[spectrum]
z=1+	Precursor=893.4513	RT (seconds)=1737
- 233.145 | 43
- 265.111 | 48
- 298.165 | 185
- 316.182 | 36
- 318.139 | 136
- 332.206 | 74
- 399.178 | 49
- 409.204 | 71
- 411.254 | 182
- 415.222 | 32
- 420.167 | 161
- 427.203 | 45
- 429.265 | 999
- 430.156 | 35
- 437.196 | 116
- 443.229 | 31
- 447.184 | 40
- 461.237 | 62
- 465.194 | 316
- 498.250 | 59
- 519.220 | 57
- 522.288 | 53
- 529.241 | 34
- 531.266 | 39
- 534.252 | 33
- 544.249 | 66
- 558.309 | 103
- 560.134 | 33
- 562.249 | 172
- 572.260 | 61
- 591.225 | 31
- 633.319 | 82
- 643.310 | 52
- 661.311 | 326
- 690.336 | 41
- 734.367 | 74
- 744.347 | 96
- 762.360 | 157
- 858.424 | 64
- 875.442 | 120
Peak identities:
m/z 233.145: y2
m/z 265.111: b2
m/z 332.206: y3
m/z 399.178: internal-TAEP
m/z 411.254: y4-H2O
m/z 429.265: y4
m/z 437.196: a4
m/z 447.184: b4-H2O
m/z 465.194: b4
m/z 534.252: a5
m/z 544.249: b5-H2O
m/z 558.309: y5
m/z 562.249: b5
m/z 633.319: a6
m/z 643.310: b6-H2O
m/z 661.311: b6
m/z 734.367: a7
m/z 744.347: b7-H2O
m/z 762.360: b7
m/z 875.442: precursor-H2O
Candidate: YTAEPVTL
Est. probability: 99%
Mass error: -11.4 ppm
Share of listed intensity explained: 71%
Stretches of unproven order: Y1-T2

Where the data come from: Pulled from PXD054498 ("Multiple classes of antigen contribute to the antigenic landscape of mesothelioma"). Taxonomy: Homo sapiens. Recorded for this sample: material: pleural effusion cells; clinical group: epithelioid malignant pleural mesothelioma; extract: HLA class I peptides (W6/32 immunoprecipitation). Sample preparation did not include digestion with a protease. Note that the instrument was Bruker Daltonics timsTOF series.